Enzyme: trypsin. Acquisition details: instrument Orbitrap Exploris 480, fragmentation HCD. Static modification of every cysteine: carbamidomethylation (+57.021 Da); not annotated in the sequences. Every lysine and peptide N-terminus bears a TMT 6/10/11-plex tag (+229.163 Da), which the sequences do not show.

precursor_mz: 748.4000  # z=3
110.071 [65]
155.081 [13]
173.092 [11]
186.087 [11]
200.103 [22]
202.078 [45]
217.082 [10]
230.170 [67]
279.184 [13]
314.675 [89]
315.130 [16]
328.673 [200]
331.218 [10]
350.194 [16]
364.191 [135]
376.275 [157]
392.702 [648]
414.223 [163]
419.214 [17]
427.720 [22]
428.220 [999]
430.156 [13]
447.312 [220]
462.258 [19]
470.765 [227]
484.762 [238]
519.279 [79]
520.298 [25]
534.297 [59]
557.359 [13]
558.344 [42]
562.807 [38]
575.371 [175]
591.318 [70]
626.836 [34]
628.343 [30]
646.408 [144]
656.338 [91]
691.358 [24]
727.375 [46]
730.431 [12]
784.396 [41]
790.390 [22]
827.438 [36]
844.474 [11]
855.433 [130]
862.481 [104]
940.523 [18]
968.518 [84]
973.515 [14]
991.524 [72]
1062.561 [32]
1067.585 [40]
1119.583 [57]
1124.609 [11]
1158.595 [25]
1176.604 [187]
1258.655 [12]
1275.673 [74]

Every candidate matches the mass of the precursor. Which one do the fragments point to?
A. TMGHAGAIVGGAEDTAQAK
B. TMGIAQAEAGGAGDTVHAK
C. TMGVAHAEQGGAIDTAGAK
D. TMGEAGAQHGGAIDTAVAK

A; TMGHAGAIVGGAEDTAQAK. Ion matches (b and y): 30 for A, 5 for B, 7 for C and 5 for D.

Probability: 99%
Matched peaks:
110.071	Imm-H
155.081	int. TA-H2O
173.092	int. TA
186.087	int. GGA
200.103	int. AQ
217.082	int. DT
230.170	cleaved tag
315.130	int. GGAE
328.673	b4^2+
331.218	b1
364.191	b5^2+
376.275	y1
392.702	b6^2+
419.214	b7-H2O^2+
428.220	b7^2+
447.312	y2
462.258	b2
484.762	b8^2+
519.279	b3
534.297	b9^2+
557.359	y3-H2O
558.344	y3-NH3
562.807	b10^2+
575.371	y3
591.318	b11^2+
626.836	b12^2+
628.343	a4
646.408	y4
656.338	b4
691.358	b13^2+
727.375	b5
730.431	y5-NH3
784.396	b6
790.390	b15-H2O^2+
827.438	a7
844.474	y6-H2O
855.433	b7
862.481	y6
940.523	a8
968.518	b8
973.515	y7-H2O
991.524	y7
1062.561	y8
1067.585	b9
1119.583	y9
1124.609	b10
1158.595	y10-H2O
1176.604	y10
1258.655	y11-NH3
1275.673	y11